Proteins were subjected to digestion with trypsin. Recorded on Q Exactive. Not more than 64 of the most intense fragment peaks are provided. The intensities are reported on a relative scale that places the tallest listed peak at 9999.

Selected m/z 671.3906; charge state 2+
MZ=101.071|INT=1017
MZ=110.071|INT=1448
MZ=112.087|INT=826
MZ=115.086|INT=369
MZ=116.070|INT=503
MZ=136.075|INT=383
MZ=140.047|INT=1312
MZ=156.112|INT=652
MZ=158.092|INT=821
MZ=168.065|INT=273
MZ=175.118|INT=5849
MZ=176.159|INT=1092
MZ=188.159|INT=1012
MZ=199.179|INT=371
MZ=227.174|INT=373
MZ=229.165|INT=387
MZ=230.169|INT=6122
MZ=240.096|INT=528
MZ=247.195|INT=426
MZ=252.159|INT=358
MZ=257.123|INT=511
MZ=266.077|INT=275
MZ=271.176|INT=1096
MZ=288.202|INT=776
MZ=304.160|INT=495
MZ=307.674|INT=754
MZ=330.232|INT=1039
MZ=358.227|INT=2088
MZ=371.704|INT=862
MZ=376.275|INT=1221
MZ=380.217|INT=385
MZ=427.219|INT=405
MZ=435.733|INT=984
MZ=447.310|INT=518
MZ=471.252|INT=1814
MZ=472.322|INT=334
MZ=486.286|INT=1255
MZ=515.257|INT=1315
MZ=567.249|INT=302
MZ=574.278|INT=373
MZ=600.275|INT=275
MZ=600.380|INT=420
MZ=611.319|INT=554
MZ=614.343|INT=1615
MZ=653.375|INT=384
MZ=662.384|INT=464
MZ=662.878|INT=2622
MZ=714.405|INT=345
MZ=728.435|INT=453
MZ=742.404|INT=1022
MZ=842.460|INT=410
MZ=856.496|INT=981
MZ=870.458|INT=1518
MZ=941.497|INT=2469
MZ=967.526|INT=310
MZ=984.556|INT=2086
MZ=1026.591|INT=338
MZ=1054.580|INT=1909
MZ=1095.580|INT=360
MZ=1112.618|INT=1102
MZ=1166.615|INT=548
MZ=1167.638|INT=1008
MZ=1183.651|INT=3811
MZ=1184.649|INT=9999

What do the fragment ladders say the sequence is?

Since the precursor at m/z 671.3906 has charge 2+, its neutral mass is 1340.767 Da.

Series: y; read from: C-terminus; start: water plus a proton (19.018):
y1 175.118: +156.100 = R
y2 288.202: +113.084 = L/I
y4 472.322: +184.120 = possibly A + L/I
y5 600.380: +128.058 = Q
y6 728.435: +128.055 = Q
y7 856.496: +128.061 = Q
y8 984.556: +128.060 = Q
Subtracting the last y ion from MH+: 357.22 = Q with the terminal +229.16

b series, read from the N-terminus, beginning at a proton (1.007):
b1 358.227: +357.220 = Q with the terminal +229.16
b2 486.286: +128.059 = Q
b3 614.343: +128.057 = Q
b4 742.404: +128.061 = Q
b5 870.458: +128.054 = Q
b6 941.497: +71.039 = A
b7 1054.580: +113.083 = L/I
Last b ion to MH+ minus water: 269.18 = possibly L/I + R

This spectrum was matched to [TMT6plex]-QQQQQALLR, which has a computed mass of 1340.773 Da. The steps do not tell L from I, so the letters chosen there are not shown by the ladders.

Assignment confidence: very high
Fragment assignments:
- 230.169: tag ion
- 175.118: y1
- 662.878: p-NH3^2
- 941.497: b6
- 358.227: b1
- 984.556: y8
- 1054.580: b7
- 614.343: b3
- 870.458: b5
- 486.286: b2
- 271.176: y2-NH3
- 330.232: a1
- 742.404: b4
- 101.071: Q immonium
- 856.496: y7
- 112.087: R-NH3 immonium
- 158.092: y1-NH3
- 288.202: y2
- 662.384: p-H2O^2
- 728.435: y6
- 600.380: y5
- 842.460: a5
- 714.405: a4
- 1026.591: a7
- 472.322: y4
- 967.526: y8-NH3